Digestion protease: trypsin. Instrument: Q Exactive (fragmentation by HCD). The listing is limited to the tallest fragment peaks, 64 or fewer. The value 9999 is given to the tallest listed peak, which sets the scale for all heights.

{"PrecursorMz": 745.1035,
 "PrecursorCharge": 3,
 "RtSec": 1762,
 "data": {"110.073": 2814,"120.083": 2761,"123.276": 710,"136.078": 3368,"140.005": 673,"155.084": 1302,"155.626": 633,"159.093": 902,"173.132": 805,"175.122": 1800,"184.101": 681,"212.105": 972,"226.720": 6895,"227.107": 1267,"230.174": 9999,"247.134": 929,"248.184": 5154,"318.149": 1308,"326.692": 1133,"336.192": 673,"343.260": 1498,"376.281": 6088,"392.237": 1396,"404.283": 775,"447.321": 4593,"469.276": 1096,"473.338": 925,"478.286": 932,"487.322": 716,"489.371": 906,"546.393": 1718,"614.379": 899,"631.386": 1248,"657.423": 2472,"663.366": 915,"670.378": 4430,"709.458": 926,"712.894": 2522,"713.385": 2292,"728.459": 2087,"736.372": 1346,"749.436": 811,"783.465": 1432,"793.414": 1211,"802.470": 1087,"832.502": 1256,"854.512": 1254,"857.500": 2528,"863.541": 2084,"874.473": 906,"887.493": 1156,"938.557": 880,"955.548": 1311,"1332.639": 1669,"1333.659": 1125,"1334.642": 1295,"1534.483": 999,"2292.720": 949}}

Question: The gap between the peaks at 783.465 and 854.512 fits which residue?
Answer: That is a gap of 71.047, so it matches alanine (A) (residue mass 71.037).

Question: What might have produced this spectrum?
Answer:
#1 (+229.16)-NAPSALATQLSSPGYVAK(+229.16) (very strong, 99%)

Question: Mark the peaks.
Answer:
immonium Y: 136.078
cleaved tag: 230.174
internal PGY: 318.149
y1: 376.281
y2: 447.321
y3: 546.393
b5: 670.378
y4: 709.458
y5-NH3: 749.436
b6: 783.465
b7: 854.512
y6: 863.541
b8-NH3: 938.557
b8: 955.548

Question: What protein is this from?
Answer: T6D22.8 (Q9LN08), residues 402 to 419 (shared; other genes: 3).

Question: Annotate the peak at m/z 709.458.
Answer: The peak at m/z 709.458 is the ion y4, which here means the last 4 residues (YVAK), charge 1+.

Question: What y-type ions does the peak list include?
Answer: y1, y2, y3, y4 and y6.